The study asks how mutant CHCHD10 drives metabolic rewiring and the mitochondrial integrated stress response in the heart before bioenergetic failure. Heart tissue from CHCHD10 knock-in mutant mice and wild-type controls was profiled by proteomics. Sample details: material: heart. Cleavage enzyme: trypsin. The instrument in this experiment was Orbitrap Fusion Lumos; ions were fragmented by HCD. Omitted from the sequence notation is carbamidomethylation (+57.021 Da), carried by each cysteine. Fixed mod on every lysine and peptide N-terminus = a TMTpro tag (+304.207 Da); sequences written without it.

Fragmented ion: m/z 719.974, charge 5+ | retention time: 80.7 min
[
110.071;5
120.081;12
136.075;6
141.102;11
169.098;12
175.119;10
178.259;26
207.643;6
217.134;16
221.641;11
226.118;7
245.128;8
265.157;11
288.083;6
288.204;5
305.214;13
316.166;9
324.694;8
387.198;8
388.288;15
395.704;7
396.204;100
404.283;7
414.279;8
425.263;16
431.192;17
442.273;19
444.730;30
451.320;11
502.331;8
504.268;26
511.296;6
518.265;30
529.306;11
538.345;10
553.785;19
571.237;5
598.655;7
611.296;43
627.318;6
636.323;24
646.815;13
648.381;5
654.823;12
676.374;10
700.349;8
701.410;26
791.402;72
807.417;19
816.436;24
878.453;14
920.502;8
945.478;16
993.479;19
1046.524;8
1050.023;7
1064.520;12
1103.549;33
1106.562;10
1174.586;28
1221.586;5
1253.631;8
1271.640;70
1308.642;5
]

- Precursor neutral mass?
  A neutral mass of 3594.834 Da follows from (m/z − 1.00728) × 5.

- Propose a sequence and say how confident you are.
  {"HSFDPFADASKGDDLLPAGTEDYIHIR": "99%"}

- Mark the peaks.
  110.071 [immonium H] | 120.081 [immonium F] | 136.075 [immonium Y] | 141.102 [PA-28 internal] | 169.098 [PA internal] | 175.119 [y(1)] | 217.134 [PF-28 internal] | 221.641 [b(1)^2] | 226.118 [PAG internal] | 245.128 [PF internal] | 265.157 [b(2)^2] | 288.083 [GDD internal] | 288.204 [y(2)] | 305.214 [whole tag] | 316.166 [PFA internal] | 387.198 [b(4)-18^2] | 396.204 [b(4)^2] | 414.279 [a(1)] | 425.263 [y(3)] | 431.192 [DPFA internal] | 442.273 [b(1)] | 444.730 [b(5)^2] | 511.296 [b(2)-18] | 518.265 [b(6)^2] | 529.306 [b(2)] | 538.345 [y(4)] | 553.785 [b(7)^2] | 571.237 [PAGTED internal] | 611.296 [b(8)^2] | 627.318 [y(11)-18^2] | 636.323 [y(11)^2] | 646.815 [b(9)^2] | 648.381 [a(3)] | 676.374 [b(3)] | 700.349 [b(14)^3] | 701.410 [y(5)] | 791.402 [b(4)] | 816.436 [y(6)] | 945.478 [y(7)] | 1046.524 [y(8)] | 1050.023 [b(14)^2] | 1103.549 [y(9)] | 1106.562 [b(7)] | 1174.586 [y(10)] | 1221.586 [b(8)] | 1253.631 [y(11)-18] | 1271.640 [y(11)]

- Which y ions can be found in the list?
  y1, y2, y3, y4, y5, y6, y7, y8, y9, y10 and y11.

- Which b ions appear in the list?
  b1, b2, b3, b4, b5, b6, b7, b8, b9 and b14.